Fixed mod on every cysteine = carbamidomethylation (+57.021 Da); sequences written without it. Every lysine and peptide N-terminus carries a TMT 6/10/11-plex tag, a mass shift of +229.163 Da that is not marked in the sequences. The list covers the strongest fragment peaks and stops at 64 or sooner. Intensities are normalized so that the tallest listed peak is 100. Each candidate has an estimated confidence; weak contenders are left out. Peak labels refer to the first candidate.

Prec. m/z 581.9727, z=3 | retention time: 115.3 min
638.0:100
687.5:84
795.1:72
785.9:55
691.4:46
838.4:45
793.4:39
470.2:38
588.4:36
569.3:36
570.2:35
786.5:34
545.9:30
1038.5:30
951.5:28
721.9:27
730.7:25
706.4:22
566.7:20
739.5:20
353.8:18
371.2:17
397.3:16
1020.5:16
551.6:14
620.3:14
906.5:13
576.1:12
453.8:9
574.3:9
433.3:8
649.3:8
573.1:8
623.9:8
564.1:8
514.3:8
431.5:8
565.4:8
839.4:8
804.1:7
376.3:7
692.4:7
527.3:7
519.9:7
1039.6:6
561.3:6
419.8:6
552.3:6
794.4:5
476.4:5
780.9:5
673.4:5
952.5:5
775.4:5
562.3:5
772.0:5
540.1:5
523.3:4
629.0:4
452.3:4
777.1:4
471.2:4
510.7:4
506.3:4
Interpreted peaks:
371.2  y3
470.2  y4
569.3  y5
706.4  y6
353.8  y6++
793.4  y7
397.3  y7++
906.5  y8
453.8  y8++
527.3  y9++
506.3  b2
620.3  b3
691.4  b4
838.4  b5
951.5  b6
476.4  b6++
1038.5  b7
519.9  b7++
588.4  b8++
638.0  b9++
687.5  b10++
730.7  b11++
795.1  b12++
452.3  y4-H2O
552.3  y5-NH3
775.4  y7-H2O
673.4  b4-H2O
1020.5  b7-H2O
721.9  b11-H2O++
785.9  b12-H2O++
576.1  precursor-H2O+++
471.2  y4 isotope
692.4  b4 isotope
794.4  y7 isotope
839.4  b5 isotope
952.5  b6 isotope
1039.6  b7 isotope
Peptide call: FENAFLSHVVSQH
Match confidence: 99%
Modifications: only the fixed ones
Chemical formula: C77[13C]4H119N20[15N]O22
Precursor error: +1.1 ppm
Share of listed intensity explained: 75%
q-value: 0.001
Source protein: ATP synthase F(1) complex subunit alpha, mitochondrial (ATP5F1A, P25705)
Taxon: Homo sapiens
Cleavage: one end was not made by the enzyme
Residues whose order the peaks leave open: F1-E2

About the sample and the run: This sample is of Homo sapiens origin. Experimental condition: run type: fraction series; strain: Jurkat; material: cells; health: T-cell acute lymphoblastic leukemia cell line; time: 4 hours; tmt channels: vehicle (DMSO) x3, ALV1 1 µM, ALV2 1 µM; fraction: 4. Cleaved with trypsin. The measurements used Orbitrap Fusion Lumos as the mass spectrometer and CID for fragmentation. Low-resolution MS/MS; allow 0.5 m/z on fragment masses.